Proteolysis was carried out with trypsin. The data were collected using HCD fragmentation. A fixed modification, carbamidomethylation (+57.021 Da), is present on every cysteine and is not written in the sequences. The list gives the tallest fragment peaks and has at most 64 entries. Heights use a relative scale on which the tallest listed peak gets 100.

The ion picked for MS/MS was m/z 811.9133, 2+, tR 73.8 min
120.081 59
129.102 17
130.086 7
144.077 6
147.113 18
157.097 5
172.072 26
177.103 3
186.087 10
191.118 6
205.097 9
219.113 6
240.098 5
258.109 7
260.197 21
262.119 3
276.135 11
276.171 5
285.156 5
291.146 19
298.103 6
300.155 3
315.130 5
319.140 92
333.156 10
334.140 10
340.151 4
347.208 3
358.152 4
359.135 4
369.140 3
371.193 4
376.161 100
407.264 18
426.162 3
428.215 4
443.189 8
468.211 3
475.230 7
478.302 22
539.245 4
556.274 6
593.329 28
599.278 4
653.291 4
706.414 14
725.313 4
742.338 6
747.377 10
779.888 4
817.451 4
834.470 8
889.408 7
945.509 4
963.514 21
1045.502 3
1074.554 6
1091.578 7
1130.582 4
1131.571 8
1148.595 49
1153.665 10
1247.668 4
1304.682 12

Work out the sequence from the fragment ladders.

The neutral mass of the precursor (m/z 811.9133, 2+) is 1621.812 Da.

y ions: C-terminus first, starting mass water plus a proton (19.018):
y1 147.113: +128.095 = K
y2 260.197: +113.084 = L/I
y3 407.264: +147.067 = F
y4 478.302: +71.038 = A
y5 593.329: +115.027 = D
y6 706.414: +113.085 = L/I
y7 834.470: +128.056 = Q
y8 963.514: +129.044 = E
y9 1091.578: +128.064 = Q
y10 1148.595: +57.017 = G
y11 1247.668: +99.073 = V
y12 1304.682: +57.014 = G
From the final y ion to the full peptide (MH+): 318.14 = unidentified residues

In the b series, reading runs from the N-terminus and begins at a proton (1.007):
b2 172.072: +171.065 = a gap that fits G + N (order open)
b3 319.140: +147.068 = F
b4 376.161: +57.021 = G
b5 475.230: +99.069 = V

Partial sequence: <gap 171.065>FGVGQEQLDAFLK. I and L are not distinguished.

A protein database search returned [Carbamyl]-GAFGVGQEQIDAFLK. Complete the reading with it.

171.065 Da is [Carbamyl]-GA, whose residues add up to 171.064.
Its calculated mass is 1621.810 Da, and the precursor gives 1621.812.

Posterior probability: 99%
Annotation: y1 147.113, y2 260.197, y3 407.264, y4 478.302, y5 593.329, y6 706.414, y7 834.470, y8 963.514, y9 1091.578, y10 1148.595, y11 1247.668, y12 1304.682, b2 172.072, b3 319.140, b4 376.161, b5 475.230, y1-18 129.102, y1-17 130.086, y7-17 817.451, y8-18 945.509, y9-17 1074.554, y10-18 1130.582, y10-17 1131.571, b4-18 358.152, a2 144.077, a3 291.146, internal-GV 157.097, internal-FG-28 177.103, internal-GQ 186.087, internal-AF-28 191.118, internal-FG 205.097, internal-AF 219.113, internal-QE-18 240.098, internal-QE 258.109, internal-AFG 276.135, internal-VGQ 285.156, internal-IDA 300.155, internal-GQE 315.130, internal-DAF 334.140, internal-EQI 371.193, internal-QIDA 428.215, internal-GQEQ 443.189, immonium F 120.081